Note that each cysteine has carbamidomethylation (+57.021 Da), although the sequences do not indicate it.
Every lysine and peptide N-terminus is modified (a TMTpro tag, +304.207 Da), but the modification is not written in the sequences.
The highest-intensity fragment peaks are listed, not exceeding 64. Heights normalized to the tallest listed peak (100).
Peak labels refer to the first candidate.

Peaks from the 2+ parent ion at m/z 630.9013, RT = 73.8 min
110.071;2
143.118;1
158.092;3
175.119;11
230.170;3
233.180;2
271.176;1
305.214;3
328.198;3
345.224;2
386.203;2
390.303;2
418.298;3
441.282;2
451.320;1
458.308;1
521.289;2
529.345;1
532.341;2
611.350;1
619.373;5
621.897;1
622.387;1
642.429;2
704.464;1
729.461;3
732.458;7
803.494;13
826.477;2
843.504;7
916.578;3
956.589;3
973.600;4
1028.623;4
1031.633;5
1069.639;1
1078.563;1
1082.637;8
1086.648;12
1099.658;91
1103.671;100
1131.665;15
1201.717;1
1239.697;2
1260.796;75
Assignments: {"175.119": "y_1", "345.224": "y_3", "458.308": "y_4", "529.345": "y_5", "642.429": "y_6", "729.461": "y_7", "843.504": "y_8", "418.298": "b_1", "532.341": "b_2", "619.373": "b_3", "732.458": "b_4", "803.494": "b_5", "916.578": "b_6", "973.600": "b_7", "158.092": "y_1-NH3", "271.176": "y_2-NH3", "328.198": "y_3-NH3", "441.282": "y_4-NH3", "826.477": "y_8-NH3", "390.303": "a_1", "704.464": "a_4", "621.897": "prec-H2O++", "622.387": "prec-NH3++", "1260.796": "prec", "305.214": "tag ion"}
Interpretation: LNSLAIGLR - 0.99
Mods: only the fixed ones; Molecular formula: C50[13C]7H102N14[15N]2O15; Calculated monoisotopic mass: 1259.7886 Da; Matched intensity: 38%; Backbone bonds with an ion: 8 of 8; Source protein: Delta-1-pyrroline-5-carboxylate synthase (Aldh18a1, A0A8I6AAN3); Position in protein: 433-441

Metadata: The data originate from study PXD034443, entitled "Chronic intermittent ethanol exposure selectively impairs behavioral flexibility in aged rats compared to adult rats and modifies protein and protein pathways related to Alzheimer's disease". In terms of species, the sample is from Rattus norvegicus. Sample conditions: material: hippocampus; time: aged (70 weeks old at start); tmt mix: ethanol gavage and water gavage rats; fraction: 19. Proteins were digested with trypsin. Measured on Q Exactive HF.